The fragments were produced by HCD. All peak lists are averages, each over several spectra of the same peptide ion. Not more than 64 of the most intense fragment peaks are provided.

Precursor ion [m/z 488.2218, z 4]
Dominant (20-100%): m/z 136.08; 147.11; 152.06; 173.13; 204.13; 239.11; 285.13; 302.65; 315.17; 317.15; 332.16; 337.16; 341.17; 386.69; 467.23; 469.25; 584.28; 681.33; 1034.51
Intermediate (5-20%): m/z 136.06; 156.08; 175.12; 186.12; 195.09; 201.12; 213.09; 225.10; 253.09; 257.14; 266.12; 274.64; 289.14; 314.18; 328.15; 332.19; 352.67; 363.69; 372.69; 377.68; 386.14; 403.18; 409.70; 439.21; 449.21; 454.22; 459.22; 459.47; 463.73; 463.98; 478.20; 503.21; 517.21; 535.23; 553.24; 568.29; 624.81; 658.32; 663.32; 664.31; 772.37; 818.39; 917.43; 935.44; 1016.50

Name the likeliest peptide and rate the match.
{"HTVEHS[Phospho]VYVHPDHQGK": "very strong, 99%"}

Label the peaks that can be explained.
147.11 y1, 204.13 y2, 332.19 y3, 469.25 y4, 584.28 y5, 681.33 y6, 341.17 y6^2, 818.39 y7, 409.70 y7^2, 239.11 b2, 467.23 b4, 302.65 b5^2, 386.14 b6^2, 517.21 b8^2, 186.12 y2-H2O, 314.18 y3-H2O, 315.17 y3-NH3, 663.32 y6-H2O, 664.31 y6-NH3, 332.16 y6-H2O^2, 624.81 y11-H3PO4^2, 449.21 b4-H2O, 337.16 b6-H3PO4^2, 772.37 b7-H3PO4, 386.69 b7-H3PO4^2, 935.44 b8-H3PO4, 1034.51 b9-H3PO4, 463.73 precursor-H3PO4^4, 173.13 internal-TV-CO, 201.12 internal-TV, 213.09 internal-PD, 225.10 internal-DH-CO, 253.09 internal-DH, 266.12 internal-HQ, 478.20 internal-PDHQ, 535.23 internal-PDHQG, 136.08 immonium Y, 463.98 precursor-H3PO4^4+i

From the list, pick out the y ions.
y1, y2, y3, y4, y5, y6 and y7.

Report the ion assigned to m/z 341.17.
Assignment for m/z 341.17: y6^2, i.e. the last 6 residues (PDHQGK), charge 2+.

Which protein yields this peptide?
L-amino acid N-acyltransferase MnaT (mnaT, P76112), residues 79 to 94.

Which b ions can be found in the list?
b2, b4, b5, b6 and b8.